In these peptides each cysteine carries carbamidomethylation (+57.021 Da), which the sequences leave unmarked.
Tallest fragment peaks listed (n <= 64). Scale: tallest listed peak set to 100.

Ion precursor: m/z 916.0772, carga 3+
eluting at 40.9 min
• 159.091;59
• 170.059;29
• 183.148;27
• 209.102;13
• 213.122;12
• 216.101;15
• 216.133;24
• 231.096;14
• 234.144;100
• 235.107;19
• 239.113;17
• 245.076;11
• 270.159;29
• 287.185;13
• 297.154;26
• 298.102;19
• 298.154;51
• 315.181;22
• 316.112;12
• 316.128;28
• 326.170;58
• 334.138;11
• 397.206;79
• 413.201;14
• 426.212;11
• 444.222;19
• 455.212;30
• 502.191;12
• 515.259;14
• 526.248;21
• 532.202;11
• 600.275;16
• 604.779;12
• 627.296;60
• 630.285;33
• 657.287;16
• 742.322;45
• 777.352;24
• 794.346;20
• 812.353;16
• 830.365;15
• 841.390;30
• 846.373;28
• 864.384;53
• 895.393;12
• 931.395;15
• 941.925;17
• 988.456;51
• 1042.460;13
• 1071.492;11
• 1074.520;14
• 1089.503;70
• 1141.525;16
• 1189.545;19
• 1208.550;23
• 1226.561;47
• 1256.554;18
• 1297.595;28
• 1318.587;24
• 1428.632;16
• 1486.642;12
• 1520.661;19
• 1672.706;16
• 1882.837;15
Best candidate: KWEADFSPIDEMAHTFVDTEYSK
How sure: high, 99%
PTMs: none; Chemical formula: C124H176N28O41S; Monoisotopic mass: 2745.2268 Da; Mass error: -6.2 ppm; Bonds covered: 19 of 22; Protein match: Queuine tRNA-ribosyltransferase (tgt, A5FNZ0); Residues: 297-319; Protein's organism: Flavobacterium johnsoniae; Observed mass: 2745.210 Da; Residues the ladder does not order: K1-W2, P8-I9, S22-K23
Matched peaks: 234.14 (y2+ +SK), 397.21 (y3+ +Y), 526.25 (y4+ +E), 627.30 (y5+ +T), 742.32 (y6+ +D), 841.39 (y7+ +V), 988.46 (y8+ +F), 1089.50 (y9+ +T), 1226.56 (y10+ +H), 1297.60 (y11+ +A), 1428.63 (y12+ +M), 1672.71 (y14+ +DE), 1882.84 (y16+ +PI), 941.93 (y16++), 315.18 (b2+ +KW), 444.22 (b3+ +E), 515.26 (b4+ +A), 630.29 (b5+ +D), 777.35 (b6+ +F), 864.38 (b7+ +S), 1074.52 (b9+ +PI), 1189.55 (b10+ +D), 1318.59 (b11+ +E), 1520.66 (b13+ +MA), 216.13 (y2-H2O+), 1071.49 (y9-H2O+), 1208.55 (y10-H2O+), 604.78 (y10-H2O++), 298.15 (b2-NH3+), 426.21 (b3-H2O+), 846.37 (b7-H2O+), 287.19 (a2+), 209.10 (int AH), 231.10 (int TE), 235.11 (int FS), 239.11 (int HT), 245.08 (int DE), 298.10 (int EAD-H2O), 316.11 (int EAD), 316.13 (int WE), 326.17 (int PID), 334.14 (int ADF), 413.20 (int SPID), 455.21 (int PIDE), 502.19 (int WEAD), 657.29 (int PIDEMA), 159.09 (immonium W)

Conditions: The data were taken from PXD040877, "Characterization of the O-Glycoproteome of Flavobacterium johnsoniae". Source organism: Flavobacterium johnsoniae UW101. Sample conditions: strain: UW101; material: soluble fraction; extract: SDS-PAGE gel bands, trypsin digest. The digestion used trypsin. Spectrometer: Orbitrap Fusion Lumos.